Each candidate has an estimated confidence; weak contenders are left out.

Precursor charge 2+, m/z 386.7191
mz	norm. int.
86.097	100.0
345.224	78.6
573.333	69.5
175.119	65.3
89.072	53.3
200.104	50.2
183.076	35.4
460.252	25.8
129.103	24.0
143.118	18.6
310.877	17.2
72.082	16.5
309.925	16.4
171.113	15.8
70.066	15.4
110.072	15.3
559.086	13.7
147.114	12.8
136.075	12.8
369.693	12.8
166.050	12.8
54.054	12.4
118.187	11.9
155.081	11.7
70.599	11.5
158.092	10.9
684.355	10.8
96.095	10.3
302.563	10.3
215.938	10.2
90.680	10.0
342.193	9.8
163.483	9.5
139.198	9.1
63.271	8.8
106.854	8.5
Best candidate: AQLDGLR
Probability correct: 90%
PTMs: none | Molecular formula: C32H57N11O11 | Calculated monoisotopic mass: 771.4239 Da | Share of listed intensity explained: 57% | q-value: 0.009
Explained peaks: y1+ = 175.119 | y3+ = 345.224 | y4+ = 460.252 | y5+ = 573.333 | b2+ = 200.104 | y1-NH3+ = 158.092 | y6-H2O++ = 342.193 | b2-NH3+ = 183.076 | internal GL-CO = 143.118 | internal GL = 171.113 | imm. L/I = 86.097

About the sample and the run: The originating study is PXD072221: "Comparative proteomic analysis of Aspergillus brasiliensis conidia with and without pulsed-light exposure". The sample derives from Aspergillus brasiliensis CBS 101740. Conditions of this sample: strain: CBS 101740; material: conidia; treatment: pulsed light; dose: 1.24 J/cm2. Digested with trypsin. Instrument = Q Exactive HF.